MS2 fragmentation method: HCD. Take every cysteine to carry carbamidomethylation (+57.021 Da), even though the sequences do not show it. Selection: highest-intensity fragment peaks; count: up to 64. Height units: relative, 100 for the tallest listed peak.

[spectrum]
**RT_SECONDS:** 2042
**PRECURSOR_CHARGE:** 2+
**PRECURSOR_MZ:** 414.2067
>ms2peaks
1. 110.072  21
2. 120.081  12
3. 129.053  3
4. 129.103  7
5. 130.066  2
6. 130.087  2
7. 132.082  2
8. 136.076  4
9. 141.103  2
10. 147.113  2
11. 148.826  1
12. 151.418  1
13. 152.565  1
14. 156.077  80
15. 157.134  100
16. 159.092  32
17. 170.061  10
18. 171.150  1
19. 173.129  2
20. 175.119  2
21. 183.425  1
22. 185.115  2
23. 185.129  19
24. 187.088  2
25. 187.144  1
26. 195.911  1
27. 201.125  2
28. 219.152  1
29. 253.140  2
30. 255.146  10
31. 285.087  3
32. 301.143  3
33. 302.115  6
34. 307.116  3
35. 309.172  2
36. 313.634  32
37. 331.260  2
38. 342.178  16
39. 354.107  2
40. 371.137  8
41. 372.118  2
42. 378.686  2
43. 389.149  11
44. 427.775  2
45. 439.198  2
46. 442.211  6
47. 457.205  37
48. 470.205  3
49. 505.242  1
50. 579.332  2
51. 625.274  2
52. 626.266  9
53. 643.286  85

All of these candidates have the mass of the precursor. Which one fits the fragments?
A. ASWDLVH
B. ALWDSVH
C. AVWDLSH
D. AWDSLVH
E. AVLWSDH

Answer: B
Count the b and y ions that match: 3 for A, 7 for B, 2 for C, 3 for D and 2 for E.

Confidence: confident
Labelled peaks:
* 110.072 = imm H
* 156.077 = y1
* 157.134 = a2
* 159.092 = imm W
* 185.129 = b2
* 255.146 = y2
* 302.115 = int. WD
* 342.178 = y3
* 371.137 = int. WDS-H2O
* 378.686 = y6^2+
* 389.149 = int. WDS
* 439.198 = y4-H2O
* 457.205 = y4
* 625.274 = y5-H2O
* 643.286 = y5